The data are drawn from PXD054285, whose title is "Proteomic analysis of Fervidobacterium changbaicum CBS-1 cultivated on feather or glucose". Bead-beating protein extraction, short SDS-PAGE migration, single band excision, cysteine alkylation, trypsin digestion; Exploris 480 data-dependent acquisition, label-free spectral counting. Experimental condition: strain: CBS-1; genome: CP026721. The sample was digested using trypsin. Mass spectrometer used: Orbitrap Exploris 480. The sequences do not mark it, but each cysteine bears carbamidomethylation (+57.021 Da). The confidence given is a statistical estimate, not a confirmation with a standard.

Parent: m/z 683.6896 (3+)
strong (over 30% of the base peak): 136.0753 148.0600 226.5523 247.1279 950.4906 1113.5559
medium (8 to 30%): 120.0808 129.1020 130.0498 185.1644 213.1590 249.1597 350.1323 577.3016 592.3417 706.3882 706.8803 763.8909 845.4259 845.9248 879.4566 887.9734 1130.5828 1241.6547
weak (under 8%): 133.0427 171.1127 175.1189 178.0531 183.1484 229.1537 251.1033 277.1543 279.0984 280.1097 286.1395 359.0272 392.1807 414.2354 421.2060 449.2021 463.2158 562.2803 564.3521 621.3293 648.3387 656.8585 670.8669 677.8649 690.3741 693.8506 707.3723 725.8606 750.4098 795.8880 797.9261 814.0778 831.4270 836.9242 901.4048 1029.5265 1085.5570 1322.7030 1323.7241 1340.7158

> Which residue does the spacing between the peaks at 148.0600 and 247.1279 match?
The residue mass of valine (V) is 99.0684, which matches the gap of 99.0679.

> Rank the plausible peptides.
LVIEHGTEAYKVADYLVE (confidence 99%)

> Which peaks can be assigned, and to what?
y1-H2O 130.0498
immonium Y 136.0753
y1 148.0600
internal-VA 171.1127
a2 185.1644
b2 213.1590
y2 247.1279
internal-YL-CO 249.1597
internal-DY-CO 251.1033
internal-YL 277.1543
internal-DY 279.0984
internal-VAD 286.1395
internal-ADY 350.1323
internal-DYL 392.1807
internal-KVAD 414.2354
internal-VADY 449.2021
internal-ADYL 463.2158
a5 564.3521
b5 592.3417
b11++ 621.3293
b12++ 670.8669
b13++ 706.3882
b7 750.4098
b14++ 763.8909
b15++ 845.4259
b15++ isotope 845.9248
b8 879.4566
b9 950.4906
a10 1085.5570
b10 1113.5559
b11 1241.6547
b12-H2O 1322.7030
b12 1340.7158

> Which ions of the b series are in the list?
b2, b5, b7, b8, b9, b10, b11, b12, b13, b14 and b15.

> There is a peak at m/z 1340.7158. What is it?
That peak, m/z 1340.7158, is b12: the first 12 residues (LVIEHGTEAYKV), charge 1+.

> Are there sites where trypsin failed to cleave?
The missed-cleavage count is 1, with no cut after K11.